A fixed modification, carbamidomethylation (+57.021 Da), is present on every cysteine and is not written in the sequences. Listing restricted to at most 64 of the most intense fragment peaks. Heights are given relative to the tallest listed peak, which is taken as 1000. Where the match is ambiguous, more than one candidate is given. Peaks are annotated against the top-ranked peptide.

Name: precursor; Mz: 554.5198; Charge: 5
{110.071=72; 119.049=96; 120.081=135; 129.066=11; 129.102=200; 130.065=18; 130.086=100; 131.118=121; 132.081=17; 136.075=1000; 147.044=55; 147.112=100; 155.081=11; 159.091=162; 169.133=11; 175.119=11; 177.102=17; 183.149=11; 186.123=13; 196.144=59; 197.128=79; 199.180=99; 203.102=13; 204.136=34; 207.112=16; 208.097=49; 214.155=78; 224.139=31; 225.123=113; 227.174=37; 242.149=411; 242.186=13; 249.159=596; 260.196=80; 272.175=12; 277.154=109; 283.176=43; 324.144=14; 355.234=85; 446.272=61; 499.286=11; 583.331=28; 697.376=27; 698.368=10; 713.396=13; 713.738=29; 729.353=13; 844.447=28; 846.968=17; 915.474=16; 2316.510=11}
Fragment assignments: immonium Y at 136.08; a2 at 249.16; internal LQ at 242.15; y1-H2O at 129.10; immonium W at 159.09; immonium F at 120.08; b2 at 277.15; y1 at 147.11; y1-NH3 at 130.09; internal LL-CO at 199.18; internal LLQ at 355.23; y2 at 260.20; internal LQ-CO at 214.16; immonium H at 110.07; y3 at 446.27; internal PGK at 283.18; internal LL at 227.17; y6 at 844.45; y4 at 583.33; y5 at 697.38; y7 at 915.47; internal HW at 324.14; y18+++ at 713.40; y2-H2O at 242.19; internal GK at 186.12; y21^5 at 499.29; internal PG at 155.08
Ranking:
#1 YLLQLPGKQVRTKLSQAFNHWLK (0.90)
Mods: none
Molecular formula: C130H206N36O31
Calculated mass: 2767.5650 Da
Mass error: -0.8 ppm
Cleavages seen: 9 of 22
Protein: Geranylgeranyl pyrophosphate synthase (GGPS1, O95749)
Position in protein: 18-40
Protein's organism: Homo sapiens
Precursor neutral mass: 2767.563 Da
Stretches of unproven order: Y1-L2, L3-L5, P6-Q16

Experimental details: Biological source: Homo sapiens. Peptides were produced with trypsin as the protease. Fragmentation: HCD.